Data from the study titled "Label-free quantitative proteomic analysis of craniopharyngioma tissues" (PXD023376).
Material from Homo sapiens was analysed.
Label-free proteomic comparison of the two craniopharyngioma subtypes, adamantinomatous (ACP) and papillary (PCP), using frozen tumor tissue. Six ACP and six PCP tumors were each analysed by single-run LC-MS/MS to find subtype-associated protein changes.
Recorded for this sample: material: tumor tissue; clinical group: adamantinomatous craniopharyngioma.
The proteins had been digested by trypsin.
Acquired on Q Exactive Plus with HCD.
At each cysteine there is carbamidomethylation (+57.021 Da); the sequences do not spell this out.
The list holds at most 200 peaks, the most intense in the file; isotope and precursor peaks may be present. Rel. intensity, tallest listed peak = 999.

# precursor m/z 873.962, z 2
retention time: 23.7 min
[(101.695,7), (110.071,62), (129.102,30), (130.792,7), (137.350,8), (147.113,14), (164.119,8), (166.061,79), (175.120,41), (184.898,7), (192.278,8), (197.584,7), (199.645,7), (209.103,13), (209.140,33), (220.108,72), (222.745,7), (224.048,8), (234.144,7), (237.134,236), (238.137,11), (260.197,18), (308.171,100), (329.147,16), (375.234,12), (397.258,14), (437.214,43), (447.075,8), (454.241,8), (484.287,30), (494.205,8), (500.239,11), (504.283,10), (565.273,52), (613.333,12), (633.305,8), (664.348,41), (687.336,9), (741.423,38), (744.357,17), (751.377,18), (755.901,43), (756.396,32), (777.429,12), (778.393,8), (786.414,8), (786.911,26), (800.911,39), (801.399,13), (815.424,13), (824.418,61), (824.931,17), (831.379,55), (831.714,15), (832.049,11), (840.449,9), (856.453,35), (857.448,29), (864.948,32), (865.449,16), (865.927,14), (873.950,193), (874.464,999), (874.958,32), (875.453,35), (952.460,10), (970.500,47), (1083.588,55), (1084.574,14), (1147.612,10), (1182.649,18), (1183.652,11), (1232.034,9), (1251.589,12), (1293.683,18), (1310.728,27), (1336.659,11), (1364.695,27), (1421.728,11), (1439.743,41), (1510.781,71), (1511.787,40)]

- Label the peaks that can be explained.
  110.071 → imm. H
129.102 → y_1-H2O
147.113 → y_1
209.103 → HA internal
209.140 → a_2
237.134 → b_2
238.137 → b_2 isotope
260.197 → y_2
308.171 → b_3
329.147 → AEQ internal
397.258 → y_3
437.214 → b_4
484.287 → y_4
565.273 → b_5
613.333 → y_5
664.348 → b_6
741.423 → y_6
744.357 → b_13^2+
755.901 → y_13^2+
756.396 → y_13^2+ isotope
777.429 → b_7
800.911 → b_14^2+
815.424 → y_14-H2O^2+
824.418 → y_14^2+
856.453 → y_7
864.948 → prec-H2O^2+
865.449 → prec-H2O^2+ isotope
970.500 → y_8
1083.588 → y_9
1182.649 → y_10
1183.652 → y_10 isotope
1293.683 → y_11-NH3
1310.728 → y_11
1421.728 → y_12-H2O
1439.743 → y_12
1510.781 → y_13
1511.787 → y_13 isotope

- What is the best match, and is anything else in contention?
  1. VHAEQVLNDKESHIK (prob. 0.99)

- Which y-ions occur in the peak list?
  y1, y2, y3, y4, y5, y6, y7, y8, y9, y10, y11, y12, y13 and y14.

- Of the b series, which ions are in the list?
  b2, b3, b4, b5, b6, b7, b13 and b14.